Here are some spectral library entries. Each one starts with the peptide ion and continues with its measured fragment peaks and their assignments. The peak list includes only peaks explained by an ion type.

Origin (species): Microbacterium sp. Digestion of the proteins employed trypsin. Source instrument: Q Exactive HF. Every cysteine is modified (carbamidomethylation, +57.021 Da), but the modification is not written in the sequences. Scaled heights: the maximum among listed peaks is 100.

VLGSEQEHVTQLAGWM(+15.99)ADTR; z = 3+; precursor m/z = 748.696
- (159.092 : 10) = imm. W
- (175.119 : 13) = y1
- (185.165 : 100) = a2
- (213.160 : 36) = b2
- (237.134 : 3) = HV internal
- (276.167 : 61) = y2
- (462.231 : 11) = y4
- (545.266 : 5) = y5-CH4SO
- (609.268 : 12) = y5
- (788.370 : 22) = y7-CH4SO
- (795.348 : 3) = y6
- (852.367 : 30) = y7
- (859.409 : 13) = y8-CH4SO
- (880.421 : 4) = b8
- (923.404 : 15) = y8
- (1036.488 : 6) = y9
- (1201.601 : 9) = y11-CH4SO
- (1265.594 : 11) = y11
Chance of being right: 99%

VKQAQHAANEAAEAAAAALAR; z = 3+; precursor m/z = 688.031
- (175.118 : 42) = y1
- (228.170 : 18) = b2
- (272.123 : 18) = EAA internal
- (285.156 : 13) = AAAA internal
- (315.130 : 15) = ANE internal
- (359.240 : 8) = y3
- (430.276 : 33) = y4
- (501.313 : 53) = y5
- (572.351 : 100) = y6
- (643.388 : 85) = y7
- (763.418 : 8) = b7
- (834.458 : 9) = b8
- (843.467 : 70) = y9
- (914.502 : 60) = y10
- (985.543 : 26) = y11
Chance of being right: 99%